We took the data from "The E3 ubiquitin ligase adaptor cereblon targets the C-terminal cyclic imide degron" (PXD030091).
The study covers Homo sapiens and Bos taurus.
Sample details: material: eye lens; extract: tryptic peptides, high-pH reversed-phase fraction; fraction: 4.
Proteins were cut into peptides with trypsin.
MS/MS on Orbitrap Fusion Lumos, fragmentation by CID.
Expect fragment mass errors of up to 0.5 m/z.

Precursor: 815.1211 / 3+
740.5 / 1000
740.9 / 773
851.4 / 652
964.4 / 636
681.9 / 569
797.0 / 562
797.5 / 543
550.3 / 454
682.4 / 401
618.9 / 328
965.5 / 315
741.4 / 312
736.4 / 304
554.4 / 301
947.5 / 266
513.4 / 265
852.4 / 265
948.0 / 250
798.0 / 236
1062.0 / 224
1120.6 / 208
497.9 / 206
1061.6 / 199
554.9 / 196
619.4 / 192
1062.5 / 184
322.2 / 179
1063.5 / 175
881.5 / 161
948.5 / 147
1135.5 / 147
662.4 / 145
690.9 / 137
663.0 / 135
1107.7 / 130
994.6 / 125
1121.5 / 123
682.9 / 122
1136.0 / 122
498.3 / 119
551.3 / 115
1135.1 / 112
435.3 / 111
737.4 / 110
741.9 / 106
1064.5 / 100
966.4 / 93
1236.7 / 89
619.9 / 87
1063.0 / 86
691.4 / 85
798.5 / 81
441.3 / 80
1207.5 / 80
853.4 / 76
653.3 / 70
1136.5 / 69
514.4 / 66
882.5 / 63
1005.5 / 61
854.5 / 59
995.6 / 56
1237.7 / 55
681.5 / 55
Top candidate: (tmt)-ALVPAAELLESGVIDWDLFR
Certainty: 99%
Modifications: a TMT 6/10/11-plex tag on the N-terminus
Formula: C111[13C]4H180N25[15N]O32
Calculated monoisotopic mass: 2442.3362 Da
Error: +2.2 ppm
Bonds covered: 15 of 19
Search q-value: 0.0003
Taxon: Bos taurus
Residues whose order the peaks leave open: A1-V3, P4-A5, A6-E7
Peak identities: y_2 (322.2), y_3 (435.3), b_3 (513.4), b_3 M+1 (514.4), y_4 (550.3), y_4 M+1 (551.3), b_9 2+ (554.4), b_10 2+ (618.9), b_11 2+ (662.4), b_5 (681.5), b_12-H2O 2+ (681.9), b_12 2+ (690.9), y_5 (736.4), y_5 M+1 (737.4), b_13 2+ (740.5), b_14 2+ (797.0), y_6 (851.4), y_6 M+1 (852.4), b_7 (881.5), b_16 2+ (948.0), y_7 (964.4), y_7 M+1 (965.5), b_8 (994.6), b_8 M+1 (995.6), b_17 2+ (1005.5), b_18 2+ (1061.6), b_9 (1107.7), y_9 (1120.6), y_9 M+1 (1121.5), b_19 2+ (1135.1), y_10 (1207.5), b_10 (1236.7), b_10 M+1 (1237.7)